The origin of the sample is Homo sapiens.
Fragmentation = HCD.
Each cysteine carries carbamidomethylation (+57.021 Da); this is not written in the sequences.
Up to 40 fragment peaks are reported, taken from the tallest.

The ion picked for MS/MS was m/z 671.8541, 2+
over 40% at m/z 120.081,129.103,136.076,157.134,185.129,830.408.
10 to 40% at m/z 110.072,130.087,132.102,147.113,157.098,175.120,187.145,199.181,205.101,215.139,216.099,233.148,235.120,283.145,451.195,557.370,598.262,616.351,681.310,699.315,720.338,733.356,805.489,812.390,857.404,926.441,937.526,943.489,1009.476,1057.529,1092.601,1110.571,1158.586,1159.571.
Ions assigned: 132.102 -> y(1) | 233.148 -> y(2) | 733.356 -> y(6) | 830.408 -> y(7) | 943.489 -> y(8) | 1057.529 -> y(9) | 1158.586 -> y(10) | 185.129 -> b(2) | 1110.571 -> b(10) | 215.139 -> y(2)-H2O | 812.390 -> y(7)-H2O | 157.134 -> a(2) | 216.099 -> int. TN | 235.120 -> int. PH | 451.195 -> int. PHTD | 598.262 -> int. PHTDF | 699.315 -> int. PHTDFT | 110.072 -> imm(H) | 120.081 -> imm(F)
Peptide: ALTNLPHTDFTL
Posterior probability: 0.99
Could also be: none found
Chemical formula: C61H95N15O19 | Theoretical neutral mass: 1341.6929 Da | Precursor error: +0.6 ppm | Explained intensity: 56% | Organism: Homo sapiens